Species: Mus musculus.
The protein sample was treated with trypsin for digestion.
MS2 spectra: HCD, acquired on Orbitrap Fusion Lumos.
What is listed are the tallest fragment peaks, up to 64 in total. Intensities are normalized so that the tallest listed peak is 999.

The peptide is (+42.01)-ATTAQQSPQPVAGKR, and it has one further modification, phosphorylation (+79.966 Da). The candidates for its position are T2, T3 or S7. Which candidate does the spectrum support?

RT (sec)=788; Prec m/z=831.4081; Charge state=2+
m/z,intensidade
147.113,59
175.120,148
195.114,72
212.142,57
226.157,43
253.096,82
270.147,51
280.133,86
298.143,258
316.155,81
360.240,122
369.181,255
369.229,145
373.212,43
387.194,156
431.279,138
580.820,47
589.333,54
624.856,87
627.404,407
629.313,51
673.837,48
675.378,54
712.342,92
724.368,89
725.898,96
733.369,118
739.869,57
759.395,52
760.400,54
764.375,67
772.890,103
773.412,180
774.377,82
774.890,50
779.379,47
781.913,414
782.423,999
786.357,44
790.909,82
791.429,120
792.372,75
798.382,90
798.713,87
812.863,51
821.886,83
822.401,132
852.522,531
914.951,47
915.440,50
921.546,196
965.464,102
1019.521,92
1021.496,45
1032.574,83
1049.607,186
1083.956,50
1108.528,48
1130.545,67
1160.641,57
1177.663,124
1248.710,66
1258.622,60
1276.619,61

b3 at 316.155, b4 at 387.194 and y9 at 1019.521 can be matched with the modification on S7, but not with it on T3. b4 at 387.194, y13^2+ at 724.368 and y9 at 1019.521 can be explained by S7 but not by T2. Assigned site S7: (+42.01)-ATTAQQS(+79.97)PQPVAGKR.

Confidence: very high, 99%
Interpreted peaks:
m/z 782.423: precursor-H3PO4^2+
m/z 852.522: y8
m/z 627.404: y6
m/z 298.143: b3-H2O
m/z 369.181: b4-H2O
m/z 921.546: y9-H3PO4
m/z 1049.607: y10-H3PO4
m/z 387.194: b4
m/z 175.120: y1
m/z 431.279: y4
m/z 822.401: precursor-H2O^2+
m/z 1177.663: y11-H3PO4
m/z 360.240: y3
m/z 725.898: y14-H3PO4^2+
m/z 1019.521: y9
m/z 712.342: b7-H3PO4
m/z 724.368: y13^2+
m/z 624.856: y12-H3PO4^2+
m/z 316.155: b3
m/z 1130.545: y10-NH3
m/z 1248.710: y12-H3PO4
m/z 1258.622: y11-NH3
m/z 589.333: y11-H3PO4^2+
m/z 675.378: y13-H3PO4^2+
m/z 629.313: y11-H2O^2+
m/z 774.890: y14^2+
m/z 673.837: y12^2+